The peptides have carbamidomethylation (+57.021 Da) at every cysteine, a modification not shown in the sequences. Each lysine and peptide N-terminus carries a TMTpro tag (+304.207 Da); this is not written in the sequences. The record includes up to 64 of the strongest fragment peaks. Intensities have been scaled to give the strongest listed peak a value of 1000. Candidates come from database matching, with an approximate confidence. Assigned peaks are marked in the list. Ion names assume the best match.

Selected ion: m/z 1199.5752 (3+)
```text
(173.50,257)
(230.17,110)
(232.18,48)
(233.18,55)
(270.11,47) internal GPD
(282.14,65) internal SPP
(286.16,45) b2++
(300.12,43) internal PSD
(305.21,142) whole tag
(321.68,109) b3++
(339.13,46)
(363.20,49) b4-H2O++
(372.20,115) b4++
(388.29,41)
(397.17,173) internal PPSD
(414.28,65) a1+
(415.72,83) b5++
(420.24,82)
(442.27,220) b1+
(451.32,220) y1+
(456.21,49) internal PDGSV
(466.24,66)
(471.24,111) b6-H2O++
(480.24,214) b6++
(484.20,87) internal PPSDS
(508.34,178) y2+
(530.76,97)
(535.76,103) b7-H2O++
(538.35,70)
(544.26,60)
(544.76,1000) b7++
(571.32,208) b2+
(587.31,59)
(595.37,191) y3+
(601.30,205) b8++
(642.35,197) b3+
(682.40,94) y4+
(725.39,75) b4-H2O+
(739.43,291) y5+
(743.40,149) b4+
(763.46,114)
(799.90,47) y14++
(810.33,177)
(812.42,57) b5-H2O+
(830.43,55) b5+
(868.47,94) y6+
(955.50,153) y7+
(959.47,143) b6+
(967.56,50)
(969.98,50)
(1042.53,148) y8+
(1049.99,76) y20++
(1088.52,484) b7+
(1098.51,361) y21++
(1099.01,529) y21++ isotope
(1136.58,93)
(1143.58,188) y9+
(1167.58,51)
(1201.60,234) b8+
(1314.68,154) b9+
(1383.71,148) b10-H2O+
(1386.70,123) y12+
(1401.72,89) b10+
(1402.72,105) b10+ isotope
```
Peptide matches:
- HEATSEEILSPPSDSGGPDGSVTSSEGSSGK, probability 0.90
Molecular formula: C136[13C]14H240N36[15N]4O61; Mass error: -6.1 ppm; Intensity explained: 83%; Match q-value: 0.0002

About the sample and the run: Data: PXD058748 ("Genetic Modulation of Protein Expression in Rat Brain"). The sample was sourced from Rattus norvegicus. Recorded for this sample: material: whole brain. The protease used was trypsin. Mass spectrometer Orbitrap Fusion, fragmentation HCD.